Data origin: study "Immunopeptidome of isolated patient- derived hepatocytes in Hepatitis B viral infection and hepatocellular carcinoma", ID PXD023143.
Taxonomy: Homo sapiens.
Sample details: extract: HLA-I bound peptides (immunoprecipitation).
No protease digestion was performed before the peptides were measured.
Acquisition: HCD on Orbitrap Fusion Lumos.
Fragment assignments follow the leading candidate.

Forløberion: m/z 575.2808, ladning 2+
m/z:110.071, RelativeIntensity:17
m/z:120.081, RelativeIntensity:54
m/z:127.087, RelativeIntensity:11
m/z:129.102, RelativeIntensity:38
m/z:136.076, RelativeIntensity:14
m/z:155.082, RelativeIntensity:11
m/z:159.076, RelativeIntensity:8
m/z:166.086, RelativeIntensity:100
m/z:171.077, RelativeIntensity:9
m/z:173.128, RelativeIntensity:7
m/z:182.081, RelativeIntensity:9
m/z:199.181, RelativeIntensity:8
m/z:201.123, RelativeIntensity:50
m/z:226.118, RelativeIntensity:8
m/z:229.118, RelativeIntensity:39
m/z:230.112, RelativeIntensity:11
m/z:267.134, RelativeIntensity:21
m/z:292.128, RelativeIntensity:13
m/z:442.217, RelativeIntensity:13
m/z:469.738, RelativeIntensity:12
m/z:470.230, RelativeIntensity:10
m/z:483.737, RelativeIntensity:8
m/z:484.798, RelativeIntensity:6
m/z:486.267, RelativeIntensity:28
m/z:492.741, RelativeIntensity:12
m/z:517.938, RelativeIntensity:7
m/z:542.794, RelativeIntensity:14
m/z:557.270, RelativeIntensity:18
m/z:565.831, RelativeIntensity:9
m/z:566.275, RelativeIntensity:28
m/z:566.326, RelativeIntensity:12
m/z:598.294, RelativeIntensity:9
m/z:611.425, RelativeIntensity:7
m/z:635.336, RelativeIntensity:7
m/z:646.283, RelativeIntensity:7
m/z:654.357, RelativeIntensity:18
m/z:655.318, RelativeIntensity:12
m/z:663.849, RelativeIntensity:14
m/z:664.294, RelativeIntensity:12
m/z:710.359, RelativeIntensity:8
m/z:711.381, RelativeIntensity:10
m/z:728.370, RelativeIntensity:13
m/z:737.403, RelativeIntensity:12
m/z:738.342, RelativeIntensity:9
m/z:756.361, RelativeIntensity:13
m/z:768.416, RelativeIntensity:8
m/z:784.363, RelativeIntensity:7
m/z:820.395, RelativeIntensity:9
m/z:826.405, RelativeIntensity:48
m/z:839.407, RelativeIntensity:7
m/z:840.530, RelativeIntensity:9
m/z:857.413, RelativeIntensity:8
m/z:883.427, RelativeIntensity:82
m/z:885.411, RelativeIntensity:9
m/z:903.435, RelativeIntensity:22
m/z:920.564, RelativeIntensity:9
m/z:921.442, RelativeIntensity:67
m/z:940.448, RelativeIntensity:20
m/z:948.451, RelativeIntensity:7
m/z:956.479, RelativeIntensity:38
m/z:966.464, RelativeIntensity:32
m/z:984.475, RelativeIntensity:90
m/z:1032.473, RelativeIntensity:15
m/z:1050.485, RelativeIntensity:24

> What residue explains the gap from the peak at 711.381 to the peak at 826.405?
gap=115.024; residue=aspartate (D); residue mass=115.027

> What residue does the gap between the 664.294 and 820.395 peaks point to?
A difference of 156.101 is observed; it matches arginine (R), residue mass 156.101.

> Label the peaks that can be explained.
y1 166.09 | y2 267.13 | y7 664.29 | y8 820.40 | y9 921.44 | y10 1050.49 | b2 229.12 | b4 486.27 | b6 654.36 | b7 711.38 | b8 826.41 | b9 883.43 | b9 2+ 442.22 | b10 984.48 | b10 2+ 492.74 | y7-H2O 646.28 | y9-H2O 903.44 | y10-H2O 1032.47 | b10-H2O 966.46 | b10-H2O 2+ 483.74 | a2 201.12 | a10 956.48 | precursor-H2O 2+ 566.28 | internal GT 159.08 | internal PAG 226.12 | Imm-F 120.08

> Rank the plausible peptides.
  VETRPAGDGTF	high

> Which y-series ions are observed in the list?
y1, y2, y7, y8, y9 and y10.